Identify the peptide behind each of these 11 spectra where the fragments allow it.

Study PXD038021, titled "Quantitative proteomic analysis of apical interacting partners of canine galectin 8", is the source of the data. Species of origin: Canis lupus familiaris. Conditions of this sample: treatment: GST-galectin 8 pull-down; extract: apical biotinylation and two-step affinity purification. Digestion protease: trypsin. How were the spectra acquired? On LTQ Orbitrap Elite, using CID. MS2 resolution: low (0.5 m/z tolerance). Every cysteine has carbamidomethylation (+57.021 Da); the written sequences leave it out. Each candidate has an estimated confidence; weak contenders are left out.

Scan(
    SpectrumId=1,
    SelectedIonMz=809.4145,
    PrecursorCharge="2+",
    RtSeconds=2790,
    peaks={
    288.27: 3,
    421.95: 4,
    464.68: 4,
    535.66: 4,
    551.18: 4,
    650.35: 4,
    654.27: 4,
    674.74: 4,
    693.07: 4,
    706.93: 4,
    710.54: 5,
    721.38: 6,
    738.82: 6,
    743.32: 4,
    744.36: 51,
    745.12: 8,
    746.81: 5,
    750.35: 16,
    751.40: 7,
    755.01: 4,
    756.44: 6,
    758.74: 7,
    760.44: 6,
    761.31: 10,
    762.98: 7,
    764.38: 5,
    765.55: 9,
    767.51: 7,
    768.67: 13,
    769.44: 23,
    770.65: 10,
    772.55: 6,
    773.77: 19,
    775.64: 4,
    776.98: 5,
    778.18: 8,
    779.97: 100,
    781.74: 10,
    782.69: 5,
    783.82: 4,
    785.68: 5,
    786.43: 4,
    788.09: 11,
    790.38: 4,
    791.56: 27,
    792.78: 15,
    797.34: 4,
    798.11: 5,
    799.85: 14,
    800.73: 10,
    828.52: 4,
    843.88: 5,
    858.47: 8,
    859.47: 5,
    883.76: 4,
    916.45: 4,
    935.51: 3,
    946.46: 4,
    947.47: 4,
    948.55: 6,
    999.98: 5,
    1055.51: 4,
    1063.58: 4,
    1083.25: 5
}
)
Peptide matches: no peptide assigned

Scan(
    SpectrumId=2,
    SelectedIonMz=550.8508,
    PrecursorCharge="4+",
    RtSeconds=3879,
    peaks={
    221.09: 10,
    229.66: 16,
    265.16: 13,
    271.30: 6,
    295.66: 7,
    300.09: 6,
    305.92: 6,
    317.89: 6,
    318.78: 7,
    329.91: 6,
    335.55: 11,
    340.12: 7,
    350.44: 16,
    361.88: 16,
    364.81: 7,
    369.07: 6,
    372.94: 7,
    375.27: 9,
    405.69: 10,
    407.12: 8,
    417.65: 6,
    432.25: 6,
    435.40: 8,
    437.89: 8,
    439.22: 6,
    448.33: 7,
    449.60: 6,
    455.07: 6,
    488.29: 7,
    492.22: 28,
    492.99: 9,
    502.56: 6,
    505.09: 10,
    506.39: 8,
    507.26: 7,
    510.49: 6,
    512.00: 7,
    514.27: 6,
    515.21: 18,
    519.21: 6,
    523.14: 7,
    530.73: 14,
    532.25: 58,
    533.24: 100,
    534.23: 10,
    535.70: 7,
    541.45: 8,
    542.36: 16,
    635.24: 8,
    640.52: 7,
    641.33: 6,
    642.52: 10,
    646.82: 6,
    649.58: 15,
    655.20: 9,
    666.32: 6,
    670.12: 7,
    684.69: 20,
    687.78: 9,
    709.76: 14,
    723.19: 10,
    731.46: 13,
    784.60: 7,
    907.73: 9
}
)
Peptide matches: none found

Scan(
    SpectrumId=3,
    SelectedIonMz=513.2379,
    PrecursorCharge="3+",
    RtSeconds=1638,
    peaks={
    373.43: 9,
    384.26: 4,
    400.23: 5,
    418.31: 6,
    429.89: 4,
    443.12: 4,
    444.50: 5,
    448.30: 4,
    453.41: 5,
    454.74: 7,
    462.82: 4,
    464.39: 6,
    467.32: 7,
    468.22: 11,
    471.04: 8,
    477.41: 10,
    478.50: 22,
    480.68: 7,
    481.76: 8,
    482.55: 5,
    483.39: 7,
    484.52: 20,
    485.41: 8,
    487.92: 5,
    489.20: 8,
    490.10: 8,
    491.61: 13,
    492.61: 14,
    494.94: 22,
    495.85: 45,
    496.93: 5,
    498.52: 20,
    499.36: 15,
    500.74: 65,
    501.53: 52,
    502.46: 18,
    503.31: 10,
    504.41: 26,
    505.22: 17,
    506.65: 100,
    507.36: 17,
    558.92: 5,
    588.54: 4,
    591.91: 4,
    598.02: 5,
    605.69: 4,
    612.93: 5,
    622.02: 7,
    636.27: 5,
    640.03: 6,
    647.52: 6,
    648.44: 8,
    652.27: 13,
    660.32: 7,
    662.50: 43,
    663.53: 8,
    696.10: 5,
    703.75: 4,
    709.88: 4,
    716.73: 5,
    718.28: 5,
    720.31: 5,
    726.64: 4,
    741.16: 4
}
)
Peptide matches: none found

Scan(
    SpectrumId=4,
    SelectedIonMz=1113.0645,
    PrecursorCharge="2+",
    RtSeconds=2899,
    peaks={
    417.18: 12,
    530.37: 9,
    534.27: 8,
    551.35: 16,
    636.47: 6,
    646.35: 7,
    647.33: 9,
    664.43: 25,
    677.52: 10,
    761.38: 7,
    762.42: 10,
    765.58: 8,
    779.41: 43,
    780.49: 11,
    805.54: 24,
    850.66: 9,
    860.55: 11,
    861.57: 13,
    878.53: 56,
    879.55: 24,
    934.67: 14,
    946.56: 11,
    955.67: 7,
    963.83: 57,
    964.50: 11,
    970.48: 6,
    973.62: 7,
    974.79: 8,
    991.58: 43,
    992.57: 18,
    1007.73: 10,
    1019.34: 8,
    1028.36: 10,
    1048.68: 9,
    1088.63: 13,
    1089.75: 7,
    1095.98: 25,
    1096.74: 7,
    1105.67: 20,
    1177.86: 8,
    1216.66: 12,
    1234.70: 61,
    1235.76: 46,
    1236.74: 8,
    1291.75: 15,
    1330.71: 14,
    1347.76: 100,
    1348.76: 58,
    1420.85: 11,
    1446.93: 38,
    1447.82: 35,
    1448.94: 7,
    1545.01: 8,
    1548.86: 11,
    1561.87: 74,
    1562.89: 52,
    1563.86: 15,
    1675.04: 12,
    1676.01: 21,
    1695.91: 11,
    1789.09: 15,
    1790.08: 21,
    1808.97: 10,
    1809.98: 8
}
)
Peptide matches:
1. GSSYREGLTPVLSLLTECSR (confidence 0.30)
2. GSSYREGLTPVSLLLTECSR (confidence 0.15)
3. none of these (confidence 0.55)
The order of two neighbouring residues is in doubt.
Annotation for the leading candidate:
534.27  b5-NH3 or y4-NH3
551.35  b5 or y4
765.58  y6
850.66  b8
860.55  y7-H2O
861.57  y7-NH3
878.53  y7
879.55  y7 13C
934.67  b9-NH3
973.62  b18-H2O++
1048.68  b10
1177.86  y10
1330.71  b13-NH3
1347.76  b13
1348.76  b13 13C
1675.04  y15 or b16

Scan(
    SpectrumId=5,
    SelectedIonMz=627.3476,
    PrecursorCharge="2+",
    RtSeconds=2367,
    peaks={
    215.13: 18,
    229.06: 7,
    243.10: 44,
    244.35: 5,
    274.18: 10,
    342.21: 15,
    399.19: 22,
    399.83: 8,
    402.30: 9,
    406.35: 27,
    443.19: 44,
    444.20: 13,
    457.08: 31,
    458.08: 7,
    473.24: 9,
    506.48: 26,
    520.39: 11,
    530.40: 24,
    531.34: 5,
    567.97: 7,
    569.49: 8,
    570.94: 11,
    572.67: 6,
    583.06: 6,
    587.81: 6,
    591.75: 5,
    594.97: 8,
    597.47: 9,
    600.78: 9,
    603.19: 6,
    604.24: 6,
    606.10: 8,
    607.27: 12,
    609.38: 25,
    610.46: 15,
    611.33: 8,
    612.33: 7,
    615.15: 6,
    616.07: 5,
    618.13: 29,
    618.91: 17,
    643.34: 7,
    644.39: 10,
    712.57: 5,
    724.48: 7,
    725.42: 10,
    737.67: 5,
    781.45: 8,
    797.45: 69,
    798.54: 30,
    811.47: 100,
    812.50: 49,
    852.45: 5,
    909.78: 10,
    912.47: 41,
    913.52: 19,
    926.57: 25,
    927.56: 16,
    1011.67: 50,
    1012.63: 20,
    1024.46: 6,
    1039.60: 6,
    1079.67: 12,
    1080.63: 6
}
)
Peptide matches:
1. VDIDPAIQQVR (confidence 0.95)
PTMs: none | Chemical formula: C54H92N16O18
Annotation:
215.13  b2
274.18  y2
402.30  y3
406.35  y7++
443.19  b4
444.20  b4 13C
520.39  y9++
530.40  y4
531.34  y4 13C
611.33  b6
643.34  y5
724.48  b7
811.47  y7
812.50  y7 13C
852.45  b8
926.57  y8
927.56  y8 13C
1039.60  y9
1079.67  b10
1080.63  b10 13C

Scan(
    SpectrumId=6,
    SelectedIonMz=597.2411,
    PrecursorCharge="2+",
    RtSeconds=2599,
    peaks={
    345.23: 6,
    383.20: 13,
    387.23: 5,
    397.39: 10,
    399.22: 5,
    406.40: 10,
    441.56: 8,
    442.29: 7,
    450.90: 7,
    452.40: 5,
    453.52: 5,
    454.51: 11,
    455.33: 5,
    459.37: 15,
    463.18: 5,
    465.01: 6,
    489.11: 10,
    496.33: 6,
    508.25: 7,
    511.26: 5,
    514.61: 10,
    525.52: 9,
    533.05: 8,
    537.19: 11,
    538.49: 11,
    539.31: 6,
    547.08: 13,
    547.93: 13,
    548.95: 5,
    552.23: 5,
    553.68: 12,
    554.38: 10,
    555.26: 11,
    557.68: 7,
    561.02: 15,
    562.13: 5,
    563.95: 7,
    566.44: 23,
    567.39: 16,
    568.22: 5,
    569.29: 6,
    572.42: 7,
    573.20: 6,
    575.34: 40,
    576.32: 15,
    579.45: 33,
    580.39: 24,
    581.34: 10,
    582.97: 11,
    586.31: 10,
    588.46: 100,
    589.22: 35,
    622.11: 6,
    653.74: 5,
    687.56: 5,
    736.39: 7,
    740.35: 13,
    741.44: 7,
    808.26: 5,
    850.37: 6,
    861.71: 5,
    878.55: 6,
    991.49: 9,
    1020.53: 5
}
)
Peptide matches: no confident match

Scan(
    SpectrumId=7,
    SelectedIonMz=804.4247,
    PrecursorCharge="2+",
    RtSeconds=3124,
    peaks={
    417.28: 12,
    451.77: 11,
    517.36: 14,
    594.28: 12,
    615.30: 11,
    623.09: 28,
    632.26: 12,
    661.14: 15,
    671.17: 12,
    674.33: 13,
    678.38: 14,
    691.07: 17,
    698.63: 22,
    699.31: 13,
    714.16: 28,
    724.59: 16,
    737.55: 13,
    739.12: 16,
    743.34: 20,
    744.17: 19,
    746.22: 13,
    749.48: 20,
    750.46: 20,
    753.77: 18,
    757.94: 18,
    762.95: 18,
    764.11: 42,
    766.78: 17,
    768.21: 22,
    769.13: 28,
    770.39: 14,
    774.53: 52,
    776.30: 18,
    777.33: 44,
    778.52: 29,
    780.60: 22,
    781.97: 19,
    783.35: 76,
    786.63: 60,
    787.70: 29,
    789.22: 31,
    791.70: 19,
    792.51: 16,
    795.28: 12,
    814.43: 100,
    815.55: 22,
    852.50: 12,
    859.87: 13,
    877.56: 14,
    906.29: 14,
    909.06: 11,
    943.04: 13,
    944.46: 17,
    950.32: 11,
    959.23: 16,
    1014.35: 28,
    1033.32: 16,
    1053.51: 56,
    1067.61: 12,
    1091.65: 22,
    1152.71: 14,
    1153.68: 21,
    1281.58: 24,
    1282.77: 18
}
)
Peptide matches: unassigned

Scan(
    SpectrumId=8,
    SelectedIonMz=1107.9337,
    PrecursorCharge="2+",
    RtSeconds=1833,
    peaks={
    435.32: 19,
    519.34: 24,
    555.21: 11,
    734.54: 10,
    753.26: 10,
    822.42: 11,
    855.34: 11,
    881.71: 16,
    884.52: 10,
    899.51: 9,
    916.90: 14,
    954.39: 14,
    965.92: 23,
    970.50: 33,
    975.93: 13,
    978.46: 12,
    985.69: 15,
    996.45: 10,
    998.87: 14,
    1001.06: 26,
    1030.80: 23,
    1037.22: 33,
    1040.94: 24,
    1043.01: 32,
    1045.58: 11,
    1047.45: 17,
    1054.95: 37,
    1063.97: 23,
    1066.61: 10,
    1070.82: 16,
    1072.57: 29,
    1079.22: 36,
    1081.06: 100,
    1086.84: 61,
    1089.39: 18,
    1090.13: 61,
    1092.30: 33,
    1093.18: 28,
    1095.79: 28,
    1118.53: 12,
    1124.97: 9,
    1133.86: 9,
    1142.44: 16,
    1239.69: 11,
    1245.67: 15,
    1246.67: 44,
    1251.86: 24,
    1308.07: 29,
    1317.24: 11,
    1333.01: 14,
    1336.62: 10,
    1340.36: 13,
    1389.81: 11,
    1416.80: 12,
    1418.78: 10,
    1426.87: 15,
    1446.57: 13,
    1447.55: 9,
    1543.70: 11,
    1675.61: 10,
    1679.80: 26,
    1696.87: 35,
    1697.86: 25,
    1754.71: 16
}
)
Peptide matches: no confident match

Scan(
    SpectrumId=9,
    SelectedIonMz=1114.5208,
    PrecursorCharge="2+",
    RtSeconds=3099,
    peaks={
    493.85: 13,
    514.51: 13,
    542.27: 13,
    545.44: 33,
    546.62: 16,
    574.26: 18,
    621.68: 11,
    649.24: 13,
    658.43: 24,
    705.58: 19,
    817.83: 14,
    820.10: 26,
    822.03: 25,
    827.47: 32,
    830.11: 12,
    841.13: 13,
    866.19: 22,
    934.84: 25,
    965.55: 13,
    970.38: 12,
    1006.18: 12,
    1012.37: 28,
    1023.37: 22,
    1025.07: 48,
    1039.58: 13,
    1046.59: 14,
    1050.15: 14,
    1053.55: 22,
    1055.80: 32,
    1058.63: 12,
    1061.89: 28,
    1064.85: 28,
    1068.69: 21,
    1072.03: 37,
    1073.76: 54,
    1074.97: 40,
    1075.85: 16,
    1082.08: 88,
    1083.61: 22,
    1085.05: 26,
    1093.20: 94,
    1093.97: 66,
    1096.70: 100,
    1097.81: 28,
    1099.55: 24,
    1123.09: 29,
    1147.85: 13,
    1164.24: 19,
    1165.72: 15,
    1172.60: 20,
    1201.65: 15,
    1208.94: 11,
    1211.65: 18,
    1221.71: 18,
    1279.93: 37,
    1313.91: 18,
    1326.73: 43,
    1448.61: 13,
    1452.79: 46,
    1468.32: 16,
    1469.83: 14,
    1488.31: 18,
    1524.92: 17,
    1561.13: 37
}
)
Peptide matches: not identified

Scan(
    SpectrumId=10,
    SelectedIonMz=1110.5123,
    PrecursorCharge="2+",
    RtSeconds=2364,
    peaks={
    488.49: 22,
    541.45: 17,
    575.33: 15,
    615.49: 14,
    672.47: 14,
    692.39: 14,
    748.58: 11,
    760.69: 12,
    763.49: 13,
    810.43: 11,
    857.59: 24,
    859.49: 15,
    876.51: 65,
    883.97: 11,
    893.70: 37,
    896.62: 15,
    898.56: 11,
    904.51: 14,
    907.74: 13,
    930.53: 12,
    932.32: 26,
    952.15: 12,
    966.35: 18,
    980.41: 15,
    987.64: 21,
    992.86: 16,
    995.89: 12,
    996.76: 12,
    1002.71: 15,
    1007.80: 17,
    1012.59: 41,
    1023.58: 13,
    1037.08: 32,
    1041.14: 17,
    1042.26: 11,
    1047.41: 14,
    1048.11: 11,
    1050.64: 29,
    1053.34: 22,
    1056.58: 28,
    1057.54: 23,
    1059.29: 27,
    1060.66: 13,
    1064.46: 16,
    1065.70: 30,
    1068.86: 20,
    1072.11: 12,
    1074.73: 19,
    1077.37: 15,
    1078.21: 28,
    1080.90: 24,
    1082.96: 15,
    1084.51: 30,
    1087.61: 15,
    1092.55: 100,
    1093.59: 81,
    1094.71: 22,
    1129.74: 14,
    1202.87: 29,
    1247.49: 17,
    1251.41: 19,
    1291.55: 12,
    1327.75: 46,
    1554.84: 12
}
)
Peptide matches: no reliable match

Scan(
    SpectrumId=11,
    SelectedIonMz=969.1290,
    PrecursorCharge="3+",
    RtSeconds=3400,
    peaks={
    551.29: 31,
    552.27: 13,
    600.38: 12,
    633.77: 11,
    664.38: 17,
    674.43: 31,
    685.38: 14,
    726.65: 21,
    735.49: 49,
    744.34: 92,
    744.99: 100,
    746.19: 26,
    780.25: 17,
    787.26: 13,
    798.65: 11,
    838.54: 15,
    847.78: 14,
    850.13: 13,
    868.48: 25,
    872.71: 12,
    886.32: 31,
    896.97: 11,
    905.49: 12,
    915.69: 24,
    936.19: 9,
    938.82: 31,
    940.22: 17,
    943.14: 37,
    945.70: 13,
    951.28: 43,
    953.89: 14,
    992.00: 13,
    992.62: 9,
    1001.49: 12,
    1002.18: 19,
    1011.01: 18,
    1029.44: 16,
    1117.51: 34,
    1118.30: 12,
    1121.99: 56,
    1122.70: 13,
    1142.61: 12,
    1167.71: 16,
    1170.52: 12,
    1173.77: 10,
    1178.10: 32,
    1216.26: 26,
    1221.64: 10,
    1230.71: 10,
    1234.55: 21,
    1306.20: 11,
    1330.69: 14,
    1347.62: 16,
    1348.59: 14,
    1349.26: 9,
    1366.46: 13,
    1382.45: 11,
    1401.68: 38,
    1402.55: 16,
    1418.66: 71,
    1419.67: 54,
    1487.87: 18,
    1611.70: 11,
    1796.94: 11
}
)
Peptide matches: unknown